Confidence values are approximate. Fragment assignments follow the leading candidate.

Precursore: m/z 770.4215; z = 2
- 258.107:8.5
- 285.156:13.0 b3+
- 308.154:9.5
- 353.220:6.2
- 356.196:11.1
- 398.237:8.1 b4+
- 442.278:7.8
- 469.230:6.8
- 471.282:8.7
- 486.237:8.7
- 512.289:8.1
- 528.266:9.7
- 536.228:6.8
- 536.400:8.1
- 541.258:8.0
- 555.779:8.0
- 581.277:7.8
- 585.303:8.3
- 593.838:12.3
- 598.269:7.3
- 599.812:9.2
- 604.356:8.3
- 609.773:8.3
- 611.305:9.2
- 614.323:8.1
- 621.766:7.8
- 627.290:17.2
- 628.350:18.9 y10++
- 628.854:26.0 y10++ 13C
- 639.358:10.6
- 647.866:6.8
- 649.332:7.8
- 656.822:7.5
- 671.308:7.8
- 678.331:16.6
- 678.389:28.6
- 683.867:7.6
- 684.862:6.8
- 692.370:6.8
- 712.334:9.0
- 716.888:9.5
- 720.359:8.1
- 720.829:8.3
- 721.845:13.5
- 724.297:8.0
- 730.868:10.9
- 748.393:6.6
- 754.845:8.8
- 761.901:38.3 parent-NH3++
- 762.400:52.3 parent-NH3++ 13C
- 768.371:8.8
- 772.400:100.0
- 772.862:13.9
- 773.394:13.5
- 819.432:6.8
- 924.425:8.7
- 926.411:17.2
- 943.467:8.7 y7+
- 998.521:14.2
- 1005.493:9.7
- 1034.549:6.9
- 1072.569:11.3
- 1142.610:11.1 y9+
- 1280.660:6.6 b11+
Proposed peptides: {"GQVIAKDEYLYLK": 0.90}
PTMs: none | Elemental formula: C72H114N16O21 | Monoisotopic mass: 1538.8344 Da | Bond coverage: 4 of 12 | Precursor neutral mass: 1538.828 Da | Residues the ladder does not order: G1-V3, A5-K6, D7-Y11, L12-K13

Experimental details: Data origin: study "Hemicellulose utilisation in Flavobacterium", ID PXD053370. Taxonomy: Flavobacterium sp. F52. Conditions of this sample: strain: DSM2064 (UW101); material: whole cells; medium: minimal A medium with glucose. The digestion used trypsin. Data were collected on Orbitrap Fusion.